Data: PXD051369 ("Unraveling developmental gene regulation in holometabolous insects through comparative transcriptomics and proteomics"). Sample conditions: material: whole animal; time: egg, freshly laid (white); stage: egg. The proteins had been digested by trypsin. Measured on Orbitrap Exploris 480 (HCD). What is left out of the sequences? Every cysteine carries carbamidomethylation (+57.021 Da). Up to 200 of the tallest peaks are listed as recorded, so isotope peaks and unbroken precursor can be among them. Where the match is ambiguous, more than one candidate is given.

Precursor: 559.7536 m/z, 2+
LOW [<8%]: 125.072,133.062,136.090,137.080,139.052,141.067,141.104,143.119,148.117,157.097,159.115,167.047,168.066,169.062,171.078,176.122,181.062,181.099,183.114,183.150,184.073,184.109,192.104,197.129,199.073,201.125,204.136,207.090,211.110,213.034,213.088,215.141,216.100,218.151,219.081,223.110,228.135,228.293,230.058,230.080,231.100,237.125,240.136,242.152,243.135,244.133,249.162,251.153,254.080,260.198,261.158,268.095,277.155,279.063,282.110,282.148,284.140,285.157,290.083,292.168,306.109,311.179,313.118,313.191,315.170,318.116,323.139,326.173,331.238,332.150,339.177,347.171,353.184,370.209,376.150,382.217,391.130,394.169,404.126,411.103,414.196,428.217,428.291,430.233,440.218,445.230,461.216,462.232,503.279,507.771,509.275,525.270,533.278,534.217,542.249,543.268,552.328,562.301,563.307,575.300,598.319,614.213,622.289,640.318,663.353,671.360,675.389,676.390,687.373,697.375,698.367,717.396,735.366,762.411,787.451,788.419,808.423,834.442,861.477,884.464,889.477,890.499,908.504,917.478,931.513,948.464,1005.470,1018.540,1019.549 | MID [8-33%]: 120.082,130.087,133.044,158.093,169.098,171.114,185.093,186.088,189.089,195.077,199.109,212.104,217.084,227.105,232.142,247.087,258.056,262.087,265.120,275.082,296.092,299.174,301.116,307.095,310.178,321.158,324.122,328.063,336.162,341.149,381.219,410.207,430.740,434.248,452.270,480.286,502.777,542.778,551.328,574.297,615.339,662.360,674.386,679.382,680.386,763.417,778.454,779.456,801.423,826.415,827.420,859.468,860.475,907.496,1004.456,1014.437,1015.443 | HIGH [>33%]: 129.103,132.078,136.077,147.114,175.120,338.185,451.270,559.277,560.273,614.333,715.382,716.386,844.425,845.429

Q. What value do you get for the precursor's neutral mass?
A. In daltons, 1117.493, from (m/z − 1.00728) × 2.

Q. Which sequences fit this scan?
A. NCETYIYR (confidence 99%)

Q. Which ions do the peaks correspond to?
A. y5+ (715.382), y6+ (844.425), Imm-Y (136.077), y4+ (614.333), y3+ (451.270), y1+ (175.120), y2+ (338.185), y6+ isotope (845.429), y5+ isotope (716.386), b2+ (275.082), y6-H2O+ (826.415), y2-NH3+ (321.158), y4+ isotope (615.339), Imm-C(cam) (133.044), y1-NH3+ (158.093), y6-H2O+ isotope (827.420), b2-NH3+ (258.056), y7+ (1004.456), a2+ (247.087), y3+ isotope (452.270), b3+ (404.126), Imm-Y isotope (137.080), CET internal (391.130), y5-H2O+ (697.375), y5+ 2nd isotope (717.396), y1+ isotope (176.122)
Another precursor seems to contribute: NPEVQAVAYK, 2+, precursor 559.80. Ions: y1+ (147.114), b2+ (212.104), y2+ (310.178), b3+ (341.149), b4+ (440.218), y4+ (480.286), y6+ (679.382), y7+ (778.454), y8+ (907.496)